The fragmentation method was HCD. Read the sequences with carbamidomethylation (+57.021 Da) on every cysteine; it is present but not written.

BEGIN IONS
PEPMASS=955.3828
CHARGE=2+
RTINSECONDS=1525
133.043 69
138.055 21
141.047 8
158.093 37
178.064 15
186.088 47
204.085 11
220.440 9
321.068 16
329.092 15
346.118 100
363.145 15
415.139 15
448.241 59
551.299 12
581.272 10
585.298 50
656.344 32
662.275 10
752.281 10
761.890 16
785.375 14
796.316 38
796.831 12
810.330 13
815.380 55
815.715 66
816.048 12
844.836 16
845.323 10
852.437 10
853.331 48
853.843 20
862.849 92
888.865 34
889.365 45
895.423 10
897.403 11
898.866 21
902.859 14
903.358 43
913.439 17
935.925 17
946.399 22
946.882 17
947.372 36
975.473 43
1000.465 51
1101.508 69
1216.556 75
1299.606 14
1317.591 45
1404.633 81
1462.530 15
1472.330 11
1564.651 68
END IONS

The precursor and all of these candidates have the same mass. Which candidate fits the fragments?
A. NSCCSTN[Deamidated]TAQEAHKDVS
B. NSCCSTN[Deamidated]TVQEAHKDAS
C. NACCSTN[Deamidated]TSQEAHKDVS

Choice C (NACCSTN[Deamidated]TSQEAHKDVS). Matched b and y ions stand at 8 for A, 1 for B and 17 for C.

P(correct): 0.99
Labelled peaks: imm(C(cam)) at 133.043; a2 at 158.093; b2 at 186.088; internal-CC at 321.068; b3-17 at 329.092; b3 at 346.118; y4 at 448.241; y5 at 585.298; y6 at 656.344; y7 at 785.375; b15(2+) at 853.331; y15-18(2+) at 853.843; y15(2+) at 862.849; y16-18(2+) at 889.365; y8-18 at 895.423; b16(2+) at 902.859; y8 at 913.439; prec-17(2+) at 946.882; y9 at 1000.465; y10 at 1101.508; y11 at 1216.556; y12 at 1317.591; y13 at 1404.633; b13 at 1462.530; y14 at 1564.651